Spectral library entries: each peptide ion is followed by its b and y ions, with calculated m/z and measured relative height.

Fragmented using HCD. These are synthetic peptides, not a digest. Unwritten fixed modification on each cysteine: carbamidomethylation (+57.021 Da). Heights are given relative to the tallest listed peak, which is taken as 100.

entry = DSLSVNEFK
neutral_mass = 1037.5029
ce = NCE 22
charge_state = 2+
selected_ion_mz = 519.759
m/z|I|label
147.11|3|y1
203.07|21|b2
294.18|6|y2
316.15|9|b3
318.67|1|y5 2+
362.19|1|y6 2+
403.18|8|b4
418.73|28|y7 2+
423.22|2|y3
462.25|3|y8 2+
502.25|4|b5
537.27|17|y4
616.29|1|b6
636.34|25|y5
723.37|100|y6
745.34|1|b7
836.45|29|y7
892.40|1|b8
923.48|1|y8

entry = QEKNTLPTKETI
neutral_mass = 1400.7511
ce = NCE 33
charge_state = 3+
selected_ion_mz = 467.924
m/z|I|label
132.10|11|y1
233.15|3|y2
258.11|4|b2
301.15|5|b5 2+
344.70|28|y6 2+
386.20|3|b3
490.29|25|y4
500.25|5|b4
591.33|18|y5
601.29|37|b5
688.39|100|y6
714.38|3|b6

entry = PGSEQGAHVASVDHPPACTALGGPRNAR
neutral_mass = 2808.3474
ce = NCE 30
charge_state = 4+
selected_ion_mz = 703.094
m/z|I|label
155.08|10|b2
175.12|6|y1
242.11|6|b3
371.16|7|b4
382.67|9|b8 2+
432.20|2|b9 2+
447.57|9|y13 3+
467.72|4|b10 2+
479.92|64|y14 3+
499.21|5|b5
511.24|5|b11 2+
525.60|6|y15 3+
586.80|3|y11 2+
596.97|2|y17 3+
618.29|16|b13 2+
622.32|8|y12 2+
625.98|3|y18 3+
627.27|2|b7
649.66|7|y19 3+
670.85|52|y13 2+
682.68|7|y20 3+
686.82|17|b14 2+
719.37|100|y14 2+
728.37|12|y21 3+
735.34|4|b15 2+
752.05|3|y22 3+
764.33|8|b8
765.36|5|b24 3+
771.05|15|y23 3+
787.90|28|y15 2+
813.74|6|y24 3+
845.42|8|y16 2+
863.40|6|b9
885.77|3|y26 3+
894.95|2|y17 2+
904.77|10|y27 3+
934.44|2|b10
938.47|8|y18 2+
973.98|13|y19 2+
985.44|2|b20 2+
1023.52|3|y20 2+
1120.54|3|b12
1235.57|13|b13
1372.62|7|b14

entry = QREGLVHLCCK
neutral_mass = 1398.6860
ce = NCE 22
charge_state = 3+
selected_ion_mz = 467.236
m/z|I|label
147.11|5|y1
292.66|5|b5 2+
307.14|5|y2
342.20|8|b6 2+
359.16|100|y5 2+
408.70|12|y6 2+
410.72|90|b7 2+
414.21|4|b3
493.75|13|y8 2+
547.28|11|b9 2+
558.27|5|y9 2+
580.26|80|y4
584.32|37|b5
627.30|25|b10 2+
683.38|70|b6
717.32|40|y5
820.44|3|b7

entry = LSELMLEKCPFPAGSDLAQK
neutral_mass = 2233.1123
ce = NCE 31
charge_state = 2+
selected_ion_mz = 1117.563
m/z|I|label
147.11|9|y1
201.12|9|b2
275.17|23|y2
330.17|54|b3
346.21|38|y3
443.25|45|b4
459.29|39|y4
574.29|50|b5
661.35|7|y6
687.37|19|b6
709.86|7|y13 2+
718.37|23|y7
789.41|9|y8
816.42|21|b7
830.91|12|b15 2+
830.92|12|y15 2+
886.46|100|y9
896.44|6|y16 2+
944.51|9|b8
952.98|8|y17 2+
1033.53|12|y10
1061.02|4|y19 2+
1104.54|48|b9
1130.58|100|y11
1290.61|62|y12
1348.66|29|b11
1418.71|34|y13
1516.75|5|b13
1547.75|25|y14
1660.81|14|b15
1660.84|14|y15
1791.88|5|y16